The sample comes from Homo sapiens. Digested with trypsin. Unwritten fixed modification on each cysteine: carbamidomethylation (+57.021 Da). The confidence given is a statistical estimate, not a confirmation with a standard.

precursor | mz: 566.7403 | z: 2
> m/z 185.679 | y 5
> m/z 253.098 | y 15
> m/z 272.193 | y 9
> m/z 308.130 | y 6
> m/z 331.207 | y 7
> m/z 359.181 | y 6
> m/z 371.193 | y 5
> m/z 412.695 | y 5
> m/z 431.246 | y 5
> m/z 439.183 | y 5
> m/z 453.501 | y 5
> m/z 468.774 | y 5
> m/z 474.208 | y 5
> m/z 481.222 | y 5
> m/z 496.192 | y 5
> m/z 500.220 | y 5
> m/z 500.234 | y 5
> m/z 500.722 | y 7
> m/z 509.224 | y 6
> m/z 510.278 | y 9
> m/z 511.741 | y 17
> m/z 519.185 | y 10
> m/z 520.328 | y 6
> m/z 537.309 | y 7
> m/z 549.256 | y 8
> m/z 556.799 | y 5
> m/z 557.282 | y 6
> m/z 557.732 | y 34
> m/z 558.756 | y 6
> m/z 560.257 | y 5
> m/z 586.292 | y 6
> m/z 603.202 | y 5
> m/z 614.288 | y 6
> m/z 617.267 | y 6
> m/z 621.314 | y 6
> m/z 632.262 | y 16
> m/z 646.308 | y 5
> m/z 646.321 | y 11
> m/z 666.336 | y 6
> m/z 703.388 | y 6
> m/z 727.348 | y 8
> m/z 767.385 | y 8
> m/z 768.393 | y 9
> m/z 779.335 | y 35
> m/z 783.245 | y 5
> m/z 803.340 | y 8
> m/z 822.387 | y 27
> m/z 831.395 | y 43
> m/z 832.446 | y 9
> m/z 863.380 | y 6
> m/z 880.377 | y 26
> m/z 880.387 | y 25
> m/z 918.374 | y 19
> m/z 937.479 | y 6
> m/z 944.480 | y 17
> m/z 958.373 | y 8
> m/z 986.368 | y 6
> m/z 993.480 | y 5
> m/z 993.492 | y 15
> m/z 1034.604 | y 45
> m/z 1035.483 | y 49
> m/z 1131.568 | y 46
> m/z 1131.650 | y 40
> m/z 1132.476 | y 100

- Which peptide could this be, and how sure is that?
  DHTFLY[Phospho]EK (prob. 99%)

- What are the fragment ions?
  b2+ at 253.098; y4-NH3++ at 308.130; y7-H2O++ at 500.220; y7-NH3++ at 500.722; y7++ at 509.224; y3+ at 519.185; prec-H2O++ at 557.732; b5+ at 614.288; y4+ at 632.262; y5+ at 779.335; y6+ at 880.387; a7+ at 958.373; b7+ at 986.368; prec+ at 1132.476

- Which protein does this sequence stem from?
  Ergosterol biosynthetic protein 28 homolog (ERG28, Q9UKR5), residues 29 to 36.

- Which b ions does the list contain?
  b2, b5 and b7.

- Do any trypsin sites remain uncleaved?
  The peptide contains none.